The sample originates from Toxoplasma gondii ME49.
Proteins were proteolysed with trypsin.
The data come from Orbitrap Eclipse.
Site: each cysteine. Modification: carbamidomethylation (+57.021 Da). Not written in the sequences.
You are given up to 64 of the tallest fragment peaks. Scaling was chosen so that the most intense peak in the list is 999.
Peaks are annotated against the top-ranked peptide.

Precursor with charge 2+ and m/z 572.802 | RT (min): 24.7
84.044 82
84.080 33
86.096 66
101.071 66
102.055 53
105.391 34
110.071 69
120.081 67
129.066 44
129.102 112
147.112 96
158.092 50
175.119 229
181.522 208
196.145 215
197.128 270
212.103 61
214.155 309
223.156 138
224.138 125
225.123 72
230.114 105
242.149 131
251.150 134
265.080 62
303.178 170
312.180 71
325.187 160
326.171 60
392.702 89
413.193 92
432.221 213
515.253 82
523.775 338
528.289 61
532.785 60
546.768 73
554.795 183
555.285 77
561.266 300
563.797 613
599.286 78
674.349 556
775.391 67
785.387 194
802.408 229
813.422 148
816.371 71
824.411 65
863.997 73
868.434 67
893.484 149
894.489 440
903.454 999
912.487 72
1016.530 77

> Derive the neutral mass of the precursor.
1143.589 Da, where the mass equals 2 times (m/z − 1.00728).

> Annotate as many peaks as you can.
| m/z | ion |
|---|---|
| 175.119 | y1 |
| 303.178 | y2 |
| 432.221 | y3 |
| 561.266 | y4 |
| 674.349 | y5 |
| 802.408 | y6 |
| 903.454 | y7 |
| 1016.530 | y8 |
| 242.149 | b2 |
| 158.092 | y1-NH3 |
| 785.387 | y6-NH3 |
| 392.702 | y6-H2O 2+ |
| 224.138 | b2-H2O |
| 225.123 | b2-NH3 |
| 325.187 | b3-H2O |
| 326.171 | b3-NH3 |
| 824.411 | b7-H2O |
| 101.071 | a1 |
| 214.155 | a2 |
| 563.797 | p-H2O 2+ |
| 212.103 | internal-TQ-H2O |
| 230.114 | internal-TQ |
| 84.044 | imm. E-H2O |
| 86.096 | imm. L/I |
| 102.055 | imm. E |

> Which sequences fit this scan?
QLTQLEEQR
Confidence: firm
Other contenders: none

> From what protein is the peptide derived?
Nucleoporin FG repeat region protein (TGME49_313430, S8EXW7), residues 2190 to 2198.

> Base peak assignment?
That's y7 at m/z 903.454, in other words the last 7 residues (TQLEEQR), charge 1+.

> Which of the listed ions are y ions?
y1, y2, y3, y4, y5, y6, y7 and y8.

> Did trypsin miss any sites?
Missed sites: 0.